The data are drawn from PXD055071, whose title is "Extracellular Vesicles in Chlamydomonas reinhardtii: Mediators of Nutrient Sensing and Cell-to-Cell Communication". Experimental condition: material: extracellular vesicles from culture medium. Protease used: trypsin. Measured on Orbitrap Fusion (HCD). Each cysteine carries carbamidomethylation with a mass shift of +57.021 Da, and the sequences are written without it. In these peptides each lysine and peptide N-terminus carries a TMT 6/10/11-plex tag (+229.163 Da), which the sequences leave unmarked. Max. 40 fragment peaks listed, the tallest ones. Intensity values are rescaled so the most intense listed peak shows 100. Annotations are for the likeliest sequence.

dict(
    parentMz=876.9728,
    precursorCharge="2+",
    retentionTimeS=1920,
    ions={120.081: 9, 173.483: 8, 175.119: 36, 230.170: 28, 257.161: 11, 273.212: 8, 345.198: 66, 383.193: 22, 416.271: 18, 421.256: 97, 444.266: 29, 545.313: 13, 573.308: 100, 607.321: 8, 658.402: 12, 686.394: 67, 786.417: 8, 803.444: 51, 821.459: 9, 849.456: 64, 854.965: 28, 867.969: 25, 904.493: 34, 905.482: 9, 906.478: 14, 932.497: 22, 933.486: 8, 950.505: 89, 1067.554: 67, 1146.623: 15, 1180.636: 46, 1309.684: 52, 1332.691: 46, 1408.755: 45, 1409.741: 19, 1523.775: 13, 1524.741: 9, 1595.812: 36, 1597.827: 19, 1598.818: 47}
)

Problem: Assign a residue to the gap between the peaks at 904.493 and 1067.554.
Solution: For a gap of 163.061, the match is tyrosine (Y), with residue mass 163.063.

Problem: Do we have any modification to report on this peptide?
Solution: Modifications to report: none.

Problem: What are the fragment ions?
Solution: y1 = 175.119, y3 = 421.256, y5 = 607.321, y7 = 803.444, y8 = 904.493, y9 = 1067.554, y10 = 1180.636, y11 = 1309.684, y12 = 1408.755, b1 = 345.198, b2 = 444.266, b3 = 573.308, b4 = 686.394, b5 = 849.456, b6 = 950.505, b8 = 1146.623, b10 = 1332.691, y2-NH3 = 257.161, y7-NH3 = 786.417, b6-H2O = 932.497, a2 = 416.271, a3 = 545.313, a4 = 658.402, a5 = 821.459, precursor-H2O^2 = 867.969, internal PVAD = 383.193, Imm-F = 120.081, cleaved tag = 230.170

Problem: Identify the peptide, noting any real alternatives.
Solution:
1) DVEIYTPVADFVR, probability 99%

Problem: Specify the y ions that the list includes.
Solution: y1, y3, y5, y7, y8, y9, y10, y11 and y12.